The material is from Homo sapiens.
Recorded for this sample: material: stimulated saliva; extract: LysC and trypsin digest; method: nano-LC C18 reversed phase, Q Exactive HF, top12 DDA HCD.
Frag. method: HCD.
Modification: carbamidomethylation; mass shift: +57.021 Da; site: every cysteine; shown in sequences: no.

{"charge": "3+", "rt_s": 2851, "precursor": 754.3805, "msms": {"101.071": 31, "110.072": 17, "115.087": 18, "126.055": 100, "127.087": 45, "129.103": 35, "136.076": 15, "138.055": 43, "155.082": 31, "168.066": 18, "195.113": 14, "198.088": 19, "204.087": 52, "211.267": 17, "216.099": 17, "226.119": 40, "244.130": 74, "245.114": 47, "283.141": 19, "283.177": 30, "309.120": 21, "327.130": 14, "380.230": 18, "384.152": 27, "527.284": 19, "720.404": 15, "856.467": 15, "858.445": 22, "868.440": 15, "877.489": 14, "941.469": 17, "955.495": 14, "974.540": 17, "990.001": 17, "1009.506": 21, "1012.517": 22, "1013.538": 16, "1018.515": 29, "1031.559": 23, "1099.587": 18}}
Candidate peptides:
- PQGPPQQEGN[Deamidated]KPQGPPPPGKPQ, 35%
- PQGPPQ[Deamidated]QEGNKPQGPPPPGKPQ, 25%
- PQGPPQQ[Deamidated]EGNKPQGPPPPGKPQ, 25%
Organism: Homo sapiens
Neutral mass: 2260.120 Da
Ions assigned under the best match:
- y2, 244.130
- b2, 226.119
- imm. Q, 101.071
- internal-PGK, 283.177
- y20^2, 1018.515
- b20^2, 1009.506
- b3, 283.141
- internal-PPGK, 380.230
- y11, 1099.587
- y18^2, 941.469
- y19^2, 990.001
- y7, 720.404